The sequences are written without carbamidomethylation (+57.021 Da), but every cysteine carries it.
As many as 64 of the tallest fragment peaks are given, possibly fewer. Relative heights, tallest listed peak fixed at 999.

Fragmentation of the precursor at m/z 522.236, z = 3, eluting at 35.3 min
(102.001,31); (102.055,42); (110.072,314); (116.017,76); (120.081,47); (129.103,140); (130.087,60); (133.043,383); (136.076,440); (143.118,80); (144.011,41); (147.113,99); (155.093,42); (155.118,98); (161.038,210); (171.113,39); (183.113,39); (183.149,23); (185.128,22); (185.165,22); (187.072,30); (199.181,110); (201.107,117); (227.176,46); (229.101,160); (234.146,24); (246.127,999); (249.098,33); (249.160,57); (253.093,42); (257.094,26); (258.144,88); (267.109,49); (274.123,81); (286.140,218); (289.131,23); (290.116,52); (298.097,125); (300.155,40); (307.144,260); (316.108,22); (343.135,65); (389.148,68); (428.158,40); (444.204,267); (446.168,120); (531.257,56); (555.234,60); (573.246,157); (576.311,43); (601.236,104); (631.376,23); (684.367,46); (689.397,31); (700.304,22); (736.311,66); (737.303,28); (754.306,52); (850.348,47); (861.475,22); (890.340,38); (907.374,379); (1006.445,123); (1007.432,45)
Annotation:
102.055  imm. E
110.072  imm. H
129.103  y1-H2O
130.087  y1-NH3
133.043  a1
136.076  imm. Y
143.118  internal GI-CO
147.113  y1
171.113  internal GI
246.127  a2
249.098  internal EH-H2O
267.109  internal EH
274.123  b2
286.140  internal IDG
289.131  y2-H2O
290.116  y2-NH3
298.097  internal HC
307.144  y2
389.148  b3
428.158  b4-H2O
444.204  y3
446.168  b4
555.234  y4-H2O
573.246  y4
736.311  y5
850.348  y6
890.340  y7-NH3
907.374  y7
1006.445  y8
Proposed peptides:
#1 CIDGIVGNYEHCK | firm
Modified residues: only the fixed ones | Elemental formula: C65H101N19O22S2 | Monoisotopic mass: 1563.6810 Da | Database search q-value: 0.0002 | From protein: Aspartate ammonia-lyase (aspA, S6A927) | Position in protein: 375-387 | Residues the ladder does not order: C1-I2

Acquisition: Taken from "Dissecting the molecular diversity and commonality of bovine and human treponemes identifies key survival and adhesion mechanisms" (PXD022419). Recorded for this sample: organism: Treponema pedis; material: cell pellet. The peptides come from proteins digested with trypsin. The instrument was Q Exactive.